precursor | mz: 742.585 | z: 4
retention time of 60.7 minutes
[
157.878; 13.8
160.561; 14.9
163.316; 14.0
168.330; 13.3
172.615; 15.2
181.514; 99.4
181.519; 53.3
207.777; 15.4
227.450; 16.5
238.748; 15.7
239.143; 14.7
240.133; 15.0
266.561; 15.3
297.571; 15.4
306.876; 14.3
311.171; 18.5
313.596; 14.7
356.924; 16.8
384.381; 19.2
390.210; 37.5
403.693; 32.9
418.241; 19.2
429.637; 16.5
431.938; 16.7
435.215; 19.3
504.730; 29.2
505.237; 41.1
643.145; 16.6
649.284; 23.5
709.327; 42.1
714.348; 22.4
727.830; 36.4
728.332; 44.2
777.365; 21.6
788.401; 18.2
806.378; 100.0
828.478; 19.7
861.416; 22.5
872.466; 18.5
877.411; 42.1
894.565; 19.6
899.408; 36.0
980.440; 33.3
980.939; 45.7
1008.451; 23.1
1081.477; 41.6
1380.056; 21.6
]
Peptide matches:
  KMEPEVFM(+15.99)YDQVFEKEDPGFDGASR, favoured
  KM(+15.99)EPEVFMYDQVFEKEDPGFDGASR, outside chance
From protein: Uncharacterized protein (CHLRE_10g424250v5, A8ICC1)
Residues: 151-175
Neutral mass: 2966.311 Da
Identified fragments (best match): y(8)+ at 806.378, y(17)++ 13C at 980.939, y(13)++ 13C at 728.332, y(7)+ at 709.327, b(17)++ at 1081.477, y(5)+ at 505.237, y(4)+ at 390.210, y(13)++ at 727.830, y(17)++ at 980.440, y(8)++ at 403.693, b(8)++ at 504.730, b(8)+ at 1008.451, b(7)+ at 861.416, b(6)+ at 714.348, y(14)++ at 777.365

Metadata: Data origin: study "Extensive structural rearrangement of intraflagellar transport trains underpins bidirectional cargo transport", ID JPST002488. The sample material stems from Chlamydomonas reinhardtii. The sample: strain: CC-4422 (dhc1b-3, mt+); genotype: dhc1b-3 temperature-sensitive dynein-2 heavy chain mutant; material: cilia; treatment: 34 °C for 10 hours, in situ DSSO cross-linking; medium: Tris-acetate-phosphate (TAP); extract: DSSO cross-linked peptides, size exclusion chromatography fraction; fraction: SEC C4. Protease used: trypsin. The mass spectrometer used for acquisition was Orbitrap Eclipse.